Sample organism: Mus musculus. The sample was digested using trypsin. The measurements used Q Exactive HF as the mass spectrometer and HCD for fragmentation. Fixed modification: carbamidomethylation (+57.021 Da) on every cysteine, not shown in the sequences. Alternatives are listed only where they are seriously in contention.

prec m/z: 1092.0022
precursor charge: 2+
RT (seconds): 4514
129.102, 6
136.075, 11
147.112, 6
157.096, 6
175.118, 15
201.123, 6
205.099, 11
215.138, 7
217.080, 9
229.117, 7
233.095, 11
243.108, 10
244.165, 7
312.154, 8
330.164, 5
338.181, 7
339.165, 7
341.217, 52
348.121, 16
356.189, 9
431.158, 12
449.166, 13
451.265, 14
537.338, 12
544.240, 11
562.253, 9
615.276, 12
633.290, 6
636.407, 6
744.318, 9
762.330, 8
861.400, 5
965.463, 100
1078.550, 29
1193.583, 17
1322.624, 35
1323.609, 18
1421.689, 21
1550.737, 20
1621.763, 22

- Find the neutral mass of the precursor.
  Neutral mass = 2 × (m/z − 1.00728) = 2181.990 Da.

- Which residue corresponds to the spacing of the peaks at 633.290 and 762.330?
  gap=129.040; residue=glutamate (E); residue mass=129.043

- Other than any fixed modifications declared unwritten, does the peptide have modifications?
  No, there is none to report.

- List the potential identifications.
  * TMDTLAEVEDIPSSQDLYR (0.99)

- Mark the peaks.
  175.118 is y1, 338.181 is y2, 451.265 is y3, 965.463 is y8, 1078.550 is y9, 1193.583 is y10, 1322.624 is y11, 1421.689 is y12, 1550.737 is y13, 1621.763 is y14, 233.095 is b2, 348.121 is b3, 449.166 is b4, 562.253 is b5, 633.290 is b6, 762.330 is b7, 861.400 is b8, 431.158 is b4-H2O, 544.240 is b5-H2O, 615.276 is b6-H2O, 744.318 is b7-H2O, 205.099 is a2, 201.123 is int(EV-CO), 215.138 is int(TL), 217.080 is int(DT), 229.117 is int(EV), 312.154 is int(DTL-H2O), 330.164 is int(DTL), 136.075 is Y immonium

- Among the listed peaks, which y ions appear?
  y1, y2, y3, y8, y9, y10, y11, y12, y13 and y14.